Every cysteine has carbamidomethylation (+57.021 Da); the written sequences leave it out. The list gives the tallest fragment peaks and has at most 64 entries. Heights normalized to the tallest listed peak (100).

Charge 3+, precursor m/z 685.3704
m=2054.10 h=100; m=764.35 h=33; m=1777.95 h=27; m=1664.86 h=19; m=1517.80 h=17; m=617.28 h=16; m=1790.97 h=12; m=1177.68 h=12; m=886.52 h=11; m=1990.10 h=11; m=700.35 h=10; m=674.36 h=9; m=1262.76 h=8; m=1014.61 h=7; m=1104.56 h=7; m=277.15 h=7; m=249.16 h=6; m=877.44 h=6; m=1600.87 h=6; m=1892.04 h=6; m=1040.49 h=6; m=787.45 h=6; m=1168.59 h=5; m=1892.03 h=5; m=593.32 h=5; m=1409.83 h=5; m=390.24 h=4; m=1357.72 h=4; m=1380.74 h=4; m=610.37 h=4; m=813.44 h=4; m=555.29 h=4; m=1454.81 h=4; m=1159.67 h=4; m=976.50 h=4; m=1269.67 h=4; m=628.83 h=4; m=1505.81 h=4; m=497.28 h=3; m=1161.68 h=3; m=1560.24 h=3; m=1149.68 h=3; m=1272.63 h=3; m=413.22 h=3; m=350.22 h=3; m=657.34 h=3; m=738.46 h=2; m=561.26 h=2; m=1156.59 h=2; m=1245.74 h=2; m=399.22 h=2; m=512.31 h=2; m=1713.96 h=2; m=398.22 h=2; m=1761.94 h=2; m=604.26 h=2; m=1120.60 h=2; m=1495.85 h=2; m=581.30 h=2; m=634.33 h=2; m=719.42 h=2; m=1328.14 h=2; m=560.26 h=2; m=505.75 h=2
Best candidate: YLLFHLVKYIFGM[+15.9949]THR
Match confidence: confident, 99%
Modified residues: oxidation on M13 | Elemental formula: C100H148N24O21S | Precursor mass error: -3.8 ppm | Share of listed intensity explained: 75% | Observed mass: 2053.089 Da
Fragment assignments:
m=2054.10 h=100 "prec"; m=764.35 h=33 "y6"; m=1777.95 h=27 "y14"; m=1664.86 h=19 "y13"; m=1517.80 h=17 "y12"; m=617.28 h=16 "y5"; m=1790.97 h=12 "?"; m=1177.68 h=12 "b9"; m=886.52 h=11 "b7"; m=1990.10 h=11 "?"; m=700.35 h=10 "y6-64"; m=674.36 h=9 "b5"; m=1262.76 h=8 "?"; m=1014.61 h=7 "b8"; m=1104.56 h=7 "?"; m=277.15 h=7 "b2"; m=249.16 h=6 "a2"; m=877.44 h=6 "y7"; m=1600.87 h=6 "y13-64"; m=1892.04 h=6 "?"; m=1040.49 h=6 "y8"; m=787.45 h=6 "b6"; m=1168.59 h=5 "y9"; m=1892.03 h=5 "?"; m=593.32 h=5 "y14^3+"; m=1409.83 h=5 "?"; m=390.24 h=4 "b3"; m=1357.72 h=4 "?"; m=1380.74 h=4 "y11"; m=610.37 h=4 "?"; m=813.44 h=4 "y7-64"; m=555.29 h=4 "?"; m=1454.81 h=4 "?"; m=1159.67 h=4 "b9-18"; m=976.50 h=4 "y8-64"; m=1269.67 h=4 "?"; m=628.83 h=4 "?"; m=1505.81 h=4 "?"; m=497.28 h=3 "internal FHLV"; m=1161.68 h=3 "?"; m=1560.24 h=3 "?"; m=1149.68 h=3 "a9"; m=1272.63 h=3 "?"; m=413.22 h=3 "y3"; m=350.22 h=3 "internal HLV"; m=657.34 h=3 "?"; m=738.46 h=2 "?"; m=561.26 h=2 "?"; m=1156.59 h=2 "?"; m=1245.74 h=2 "?"; m=399.22 h=2 "?"; m=512.31 h=2 "?"; m=1713.96 h=2 "y14-64"; m=398.22 h=2 "internal LFH"; m=1761.94 h=2 "?"; m=604.26 h=2 "?"; m=1120.60 h=2 "?"; m=1495.85 h=2 "?"; m=581.30 h=2 "?"; m=634.33 h=2 "y10^2+"; m=719.42 h=2 "b11^2+"; m=1328.14 h=2 "?"; m=560.26 h=2 "y4"; m=505.75 h=2 "?"

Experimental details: Sample origin: Mus musculus. Experimental condition: treatment: proximity-dependent biotinylation of Lima1 interactors; extract: anti-biotin antibody enrichment of biotinylated peptides. Digestion protease: trypsin. Analysis was carried out on timsTOF Pro. Peaks come from MaxQuant's processed lists, in which most multiply charged fragments are given as 1+.